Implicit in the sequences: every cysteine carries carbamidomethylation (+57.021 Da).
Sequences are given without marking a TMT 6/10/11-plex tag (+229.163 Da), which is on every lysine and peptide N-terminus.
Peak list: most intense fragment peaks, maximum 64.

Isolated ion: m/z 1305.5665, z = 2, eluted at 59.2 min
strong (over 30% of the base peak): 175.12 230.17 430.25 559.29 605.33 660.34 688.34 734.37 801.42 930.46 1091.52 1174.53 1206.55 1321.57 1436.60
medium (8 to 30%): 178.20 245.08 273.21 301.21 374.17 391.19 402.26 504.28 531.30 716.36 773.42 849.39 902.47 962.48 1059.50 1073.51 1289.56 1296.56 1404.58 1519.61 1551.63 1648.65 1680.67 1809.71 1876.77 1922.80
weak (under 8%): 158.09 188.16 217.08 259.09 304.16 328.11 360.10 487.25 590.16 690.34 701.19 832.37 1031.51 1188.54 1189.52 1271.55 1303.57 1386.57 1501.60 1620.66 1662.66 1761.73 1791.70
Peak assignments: y1 +R = 175.12, y2 +E = 304.16, y3 +S = 391.19, y4 +L = 504.28, y5 +T = 605.33, y6 +E = 734.37, y7 +D = 849.39, y8 +L = 962.48, y9 +E = 1091.52, y10 +D = 1206.55, y11 +D = 1321.57, y12 +D = 1436.60, y13 +D = 1551.63, y14 +E = 1680.67, y15 +E = 1809.71, y16 +L = 1922.80, b1 +A = 301.21, b2 +E = 430.25, b3 +E = 559.29, b4 +E = 688.34, b5 +L = 801.42, b6 +E = 930.46, b7 +E = 1059.50, b8 +D = 1174.53, b9 +D = 1289.56, b10 +D = 1404.58, b11 +D = 1519.61, b12 +E = 1648.65, b13 +L = 1761.73, b14 +D = 1876.77, y1-NH3 = 158.09, y3-NH3 = 374.17, y4-NH3 = 487.25, y6-H2O = 716.36, y7-NH3 = 832.37, y9-H2O = 1073.51, y10-H2O = 1188.54, y10-NH3 = 1189.52, y11-H2O = 1303.57, y14-H2O = 1662.66, y15-H2O = 1791.70, b9-H2O = 1271.55, b10-H2O = 1386.57, b11-H2O = 1501.60, a1 = 273.21, a2 = 402.26, a3 = 531.30, a4 = 660.34, a5 = 773.42, a6 = 902.47, a7 = 1031.51, a12 = 1620.66, prec-H2O^2+ = 1296.56, internal SE = 217.08, internal ED = 245.08, internal EE = 259.09, internal EDD = 360.10, intact tag = 230.17
ID: AEEELEEDDDDELDETLSER, 99%
Elemental formula: C102[13C]4H165N24[15N]O51
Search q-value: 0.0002
Protein: Mitochondrial import receptor subunit TOM22 homolog (Tomm22, Q9CPQ3)
Taxon: Mus musculus
Neutral mass: 2609.118 Da

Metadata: The sample is from Mus musculus. Liver lysed in 8 M urea/TEAB, digested with LysC and trypsin, TMT 10-plex labelled, basic pH reverse-phase fractionation into 24 fractions, each run 2 h on Easy nLC 1200 with Orbitrap Fusion Lumos, HCD MS2. Experimental condition: run type: fraction series; material: liver; genotype: Hlcs floxed; time: 24 h fasted; tmt mix: eGFP-injected control and iCre-injected Hlcs liver knockout; fraction: 5. Enzymatic digestion was performed using trypsin. The instrument was Orbitrap Fusion Lumos, and the fragmentation method was HCD.